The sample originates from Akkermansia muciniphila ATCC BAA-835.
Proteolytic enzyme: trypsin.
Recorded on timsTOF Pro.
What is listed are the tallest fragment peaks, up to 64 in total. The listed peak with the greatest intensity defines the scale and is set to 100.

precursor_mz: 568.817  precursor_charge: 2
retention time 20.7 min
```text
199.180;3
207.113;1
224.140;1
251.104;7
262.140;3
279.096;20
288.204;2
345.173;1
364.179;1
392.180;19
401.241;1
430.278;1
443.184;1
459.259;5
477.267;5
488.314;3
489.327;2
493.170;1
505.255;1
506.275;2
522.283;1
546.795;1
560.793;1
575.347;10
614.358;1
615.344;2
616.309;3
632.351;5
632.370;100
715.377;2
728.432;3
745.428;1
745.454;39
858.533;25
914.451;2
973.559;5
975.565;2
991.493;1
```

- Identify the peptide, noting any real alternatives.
  YDLIGSSLLR
Certainty: almost certain

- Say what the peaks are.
  y2 at 288.204, y4 at 488.314, y5 at 575.347, y6 at 632.370, y7 at 745.454, y8 at 858.533, y9 at 973.559, b2 at 279.096, b3 at 392.180, y6-H2O at 614.358, y6-NH3 at 615.344, y7-NH3 at 728.432, a2 at 251.104, a3 at 364.179, int IGSS at 345.173, int SSLL at 401.241

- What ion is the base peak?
  The peak at m/z 632.370 is the ion y6, which here means the last 6 residues (GSSLLR), charge 1+.

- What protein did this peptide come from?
  PpiC-type peptidyl-prolyl cis-trans isomerase (Amuc_0167, B2ULW7), residues 107 to 116.

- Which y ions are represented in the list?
  y2, y4, y5, y6, y7, y8 and y9.